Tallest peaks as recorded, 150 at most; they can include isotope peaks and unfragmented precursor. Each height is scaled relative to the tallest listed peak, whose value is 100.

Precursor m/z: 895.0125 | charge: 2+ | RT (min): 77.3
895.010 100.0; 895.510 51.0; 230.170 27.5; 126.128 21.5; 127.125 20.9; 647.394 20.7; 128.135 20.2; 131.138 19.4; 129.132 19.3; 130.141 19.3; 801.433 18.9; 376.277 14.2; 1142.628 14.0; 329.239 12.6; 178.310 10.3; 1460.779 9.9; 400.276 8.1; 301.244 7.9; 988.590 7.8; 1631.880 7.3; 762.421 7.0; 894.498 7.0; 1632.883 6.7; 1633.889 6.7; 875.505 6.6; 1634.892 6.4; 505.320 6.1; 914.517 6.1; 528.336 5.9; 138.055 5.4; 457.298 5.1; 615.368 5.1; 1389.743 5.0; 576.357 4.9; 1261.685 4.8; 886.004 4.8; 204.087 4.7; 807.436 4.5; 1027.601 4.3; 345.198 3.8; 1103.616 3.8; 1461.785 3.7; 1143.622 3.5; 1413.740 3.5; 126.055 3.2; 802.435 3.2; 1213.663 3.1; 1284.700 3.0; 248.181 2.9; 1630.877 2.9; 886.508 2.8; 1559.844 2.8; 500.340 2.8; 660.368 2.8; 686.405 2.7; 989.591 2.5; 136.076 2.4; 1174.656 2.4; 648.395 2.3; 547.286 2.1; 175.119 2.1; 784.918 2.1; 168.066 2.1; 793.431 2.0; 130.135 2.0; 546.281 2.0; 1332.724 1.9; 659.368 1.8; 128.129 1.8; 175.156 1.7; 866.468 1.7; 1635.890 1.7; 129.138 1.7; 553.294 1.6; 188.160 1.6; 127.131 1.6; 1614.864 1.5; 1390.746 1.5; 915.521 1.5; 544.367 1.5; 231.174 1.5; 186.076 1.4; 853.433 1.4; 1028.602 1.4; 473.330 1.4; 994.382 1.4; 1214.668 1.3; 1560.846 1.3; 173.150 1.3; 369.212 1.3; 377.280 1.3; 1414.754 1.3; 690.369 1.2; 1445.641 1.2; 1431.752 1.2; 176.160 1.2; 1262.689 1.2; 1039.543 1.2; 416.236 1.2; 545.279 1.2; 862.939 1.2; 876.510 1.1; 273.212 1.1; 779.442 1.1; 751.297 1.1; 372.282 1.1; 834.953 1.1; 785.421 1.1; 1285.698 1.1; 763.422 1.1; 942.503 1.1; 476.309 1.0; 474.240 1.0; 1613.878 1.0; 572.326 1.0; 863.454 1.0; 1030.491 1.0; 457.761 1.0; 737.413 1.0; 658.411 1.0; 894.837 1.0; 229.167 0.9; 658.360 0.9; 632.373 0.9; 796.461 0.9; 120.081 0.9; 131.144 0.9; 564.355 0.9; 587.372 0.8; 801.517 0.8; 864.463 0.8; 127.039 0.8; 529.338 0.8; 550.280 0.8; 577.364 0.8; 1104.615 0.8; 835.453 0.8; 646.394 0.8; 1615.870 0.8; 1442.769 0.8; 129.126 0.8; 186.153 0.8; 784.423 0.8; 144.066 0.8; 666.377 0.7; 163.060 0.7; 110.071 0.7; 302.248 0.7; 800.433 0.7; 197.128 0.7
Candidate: [TMT6plex]-VAGASADILDAAEK[TMT6plex]
Posterior probability: 0.99
Chemical formula: C72[13C]8H135N17[15N]2O26; Theoretical neutral mass: 1788.0035 Da; Precursor mass error: +3.9 ppm; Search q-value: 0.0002; Measured neutral mass: 1788.010 Da
Annotated peaks: precursor 2+ = 895.010 | precursor 2+ 13C = 895.510 | whole tag = 230.170 | tag reporter = 126.128 | tag reporter = 127.125 | y4 = 647.394 | tag reporter = 128.135 | tag reporter = 131.138 | tag reporter = 129.132 | tag reporter = 130.141 | b7 = 801.433 | y1 = 376.277 | b10 = 1142.628 | b1 = 329.239 | y13 = 1460.779 | b2 = 400.276 | a1 = 301.244 | y7 = 988.590 | y5 = 762.421 | y6 = 875.505 | y2 = 505.320 | b8 = 914.517 | b4 = 528.336 | b3 = 457.298 | b5 = 615.368 | y12 = 1389.743 | y3 = 576.357 | y10 = 1261.685 | precursor-H2O 2+ = 886.004 | b9 = 1027.601 | y8 = 1103.616 | y13 13C = 1461.785 | b10 13C = 1143.622 | b13 = 1413.740 | b7 13C = 802.435 | b11 = 1213.663 | b12 = 1284.700 | precursor-H2O 2+ 13C = 886.508 | a4 = 500.340 | b6 = 686.405 | y7 13C = 989.591 | y9 = 1174.656 | y4 13C = 648.395 | tag reporter = 130.135 | y11 = 1332.724 | tag reporter = 128.129 | tag reporter = 129.138 | tag reporter = 127.131 | y12 13C = 1390.746 | b8 13C = 915.521 | whole tag 13C = 231.174 | b9 13C = 1028.602 | b11 13C = 1214.668 | y1 13C = 377.280 | b13 13C = 1414.754 | y10 13C = 1262.689 | y6 13C = 876.510 | a2 = 372.282 | b12 13C = 1285.698 | y5 13C = 763.422 | a6 = 658.411 | tag reporter = 131.144 | a5 = 587.372 | b4 13C = 529.338 | y3 13C = 577.364 | y8 13C = 1104.615 | y13-H2O = 1442.769 | tag reporter = 129.126 | a1 13C = 302.248

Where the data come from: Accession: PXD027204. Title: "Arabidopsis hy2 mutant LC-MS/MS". The sample originates from Arabidopsis thaliana. Sample conditions: strain: Col-4; material: seedlings; genotype: wild type; medium: half-strength Murashige and Skoog, 1% sucrose, agar; fraction: 5. enzyme=trypsin. Which instrument and fragmentation? Orbitrap Fusion Lumos and HCD.